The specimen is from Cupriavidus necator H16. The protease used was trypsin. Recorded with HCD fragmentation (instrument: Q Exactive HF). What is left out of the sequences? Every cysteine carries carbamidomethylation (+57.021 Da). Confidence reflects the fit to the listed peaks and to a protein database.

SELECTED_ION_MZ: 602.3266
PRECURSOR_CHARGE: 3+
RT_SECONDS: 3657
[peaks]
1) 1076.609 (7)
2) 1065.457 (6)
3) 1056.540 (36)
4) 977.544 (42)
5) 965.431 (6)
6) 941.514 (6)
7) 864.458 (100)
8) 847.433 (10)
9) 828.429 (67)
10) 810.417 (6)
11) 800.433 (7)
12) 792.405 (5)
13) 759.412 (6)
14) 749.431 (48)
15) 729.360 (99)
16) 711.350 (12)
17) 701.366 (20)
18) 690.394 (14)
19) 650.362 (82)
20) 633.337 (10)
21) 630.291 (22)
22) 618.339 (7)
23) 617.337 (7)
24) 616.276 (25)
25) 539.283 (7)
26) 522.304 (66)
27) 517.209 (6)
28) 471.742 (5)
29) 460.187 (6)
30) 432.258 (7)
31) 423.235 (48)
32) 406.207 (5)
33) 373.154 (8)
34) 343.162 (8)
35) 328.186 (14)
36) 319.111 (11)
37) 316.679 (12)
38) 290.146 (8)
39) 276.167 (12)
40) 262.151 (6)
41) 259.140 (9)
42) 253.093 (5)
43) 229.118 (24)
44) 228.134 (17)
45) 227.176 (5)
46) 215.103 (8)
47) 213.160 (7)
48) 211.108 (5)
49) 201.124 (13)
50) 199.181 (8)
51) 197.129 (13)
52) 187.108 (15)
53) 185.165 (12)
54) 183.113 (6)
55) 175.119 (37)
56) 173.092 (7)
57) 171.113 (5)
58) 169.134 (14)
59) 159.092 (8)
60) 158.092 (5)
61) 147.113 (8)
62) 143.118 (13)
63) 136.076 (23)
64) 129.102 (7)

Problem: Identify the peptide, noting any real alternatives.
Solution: VPSGMSGIVIDVQVFTR
Certainty: secure, 99%

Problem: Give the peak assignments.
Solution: internal GI-CO = 143.12, y1-NH3 = 158.09, a2 = 169.13, internal GI = 171.11, y1 = 175.12, internal IV-CO = 185.17, internal DV-CO = 187.11, b2 = 197.13, internal ID-CO = 201.12, internal IV = 213.16, internal DV = 215.10, internal VQ = 228.13, internal ID = 229.12, y2-NH3 = 259.14, y2 = 276.17, y5-H2O²⁺ = 316.68, internal VID = 328.19, internal DVQ = 343.16, internal PSGM = 373.15, y3-NH3 = 406.21, y3 = 423.24, internal PSGMS = 460.19, internal PSGMSG = 517.21, y4 = 522.30, b7 = 616.28, y5-NH3 = 633.34, y5 = 650.36, a8 = 701.37, b8-H2O = 711.35, b8 = 729.36, y6 = 749.43, a9 = 800.43, b9-H2O = 810.42, b9 = 828.43, y7-NH3 = 847.43, y7 = 864.46, b10 = 941.51, y8 = 977.54, b11 = 1056.54, y9 = 1076.61

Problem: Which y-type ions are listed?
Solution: y1, y2, y3, y4, y5, y6, y7, y8 and y9.